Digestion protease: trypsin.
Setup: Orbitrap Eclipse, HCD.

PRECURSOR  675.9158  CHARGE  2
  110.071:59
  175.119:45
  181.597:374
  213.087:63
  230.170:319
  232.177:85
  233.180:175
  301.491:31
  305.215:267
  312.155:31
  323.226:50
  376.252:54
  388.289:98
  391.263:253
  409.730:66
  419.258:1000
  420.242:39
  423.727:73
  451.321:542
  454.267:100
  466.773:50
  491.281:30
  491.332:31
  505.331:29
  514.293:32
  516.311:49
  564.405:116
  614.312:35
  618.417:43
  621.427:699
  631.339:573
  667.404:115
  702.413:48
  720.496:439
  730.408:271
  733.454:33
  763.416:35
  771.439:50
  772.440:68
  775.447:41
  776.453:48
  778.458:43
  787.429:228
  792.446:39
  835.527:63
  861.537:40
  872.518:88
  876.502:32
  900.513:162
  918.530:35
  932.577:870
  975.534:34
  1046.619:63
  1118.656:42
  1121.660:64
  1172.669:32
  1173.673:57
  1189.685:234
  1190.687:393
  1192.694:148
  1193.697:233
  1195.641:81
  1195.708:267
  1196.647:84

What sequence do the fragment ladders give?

For precursor m/z 675.9158 and charge 2+: neutral mass 1349.817 Da.

y ions in order from the C-terminus, measured from water plus a proton (19.018):
y1 451.321: +432.303 = K(+304.21)
y2 564.405: +113.084 = L/I
y3 621.427: +57.022 = G
y4 720.496: +99.069 = V
y5 835.527: +115.031 = D
y6 932.577: +97.050 = P
From: last y ion; to: whole peptide (MH+); difference: 418.25 = N with the terminal +304.21

The b-ion series, read from the N-terminus, with a start of 1.007 (one proton):
b1 419.258: +418.251 = N with the terminal +304.21
b2 516.311: +97.053 = P
b3 631.339: +115.028 = D
b4 730.408: +99.069 = V
b5 787.429: +57.021 = G
b6 900.513: +113.084 = L/I
The last b ion falls 432.30 short of MH+ minus water, which corresponds to K(+304.21)

This spectrum was matched to (tmtpro)-NPDVGLK(tmtpro), which has a computed mass of 1349.816 Da. Note that the steps do not separate L from I.

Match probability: 99%
Annotated peaks:
internal PD 213.087
intact tag 305.215
internal PDV 312.155
a1 391.263
b1 419.258
y1 451.321
b2 516.311
y2 564.405
b3-NH3 614.312
y3 621.427
b3 631.339
precursor-NH3(2+) 667.404
a4 702.413
y4 720.496
b4 730.408
b5 787.429
y5 835.527
a6 872.518
b6 900.513
y6 932.577